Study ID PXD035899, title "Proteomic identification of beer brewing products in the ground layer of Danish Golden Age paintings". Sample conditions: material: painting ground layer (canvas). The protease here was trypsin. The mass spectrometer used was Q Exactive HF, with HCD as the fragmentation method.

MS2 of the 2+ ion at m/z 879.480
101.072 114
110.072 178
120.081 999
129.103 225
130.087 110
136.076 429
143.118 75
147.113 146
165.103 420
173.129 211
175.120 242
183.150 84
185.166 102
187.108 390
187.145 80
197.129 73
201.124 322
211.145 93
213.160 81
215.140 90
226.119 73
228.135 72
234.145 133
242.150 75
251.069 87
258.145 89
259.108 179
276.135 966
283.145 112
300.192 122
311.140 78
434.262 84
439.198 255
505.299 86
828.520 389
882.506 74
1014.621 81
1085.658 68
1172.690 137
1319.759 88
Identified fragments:
mz,ion
147.113,y1
234.145,y2
434.262,y4
505.299,y5
828.520,y8
1014.621,y9
1085.658,y10
1172.690,y11
1319.759,y12
276.135,b2
439.198,b3
129.103,y1-H2O
130.087,y1-NH3
259.108,b2-NH3
173.129,int SL-CO
183.150,int PL-CO
201.124,int SL
211.145,int PL
258.145,int AK[Carboxymethyl]
283.145,int YF-CO
311.140,int YF
101.072,immonium Q
120.081,immonium F
136.076,immonium Y
Peptide matches:
1. FQYFSAK[Carboxymethyl]PLLASLSK | 0.75
2. anything else | 0.25
Observed mass: 1756.945 Da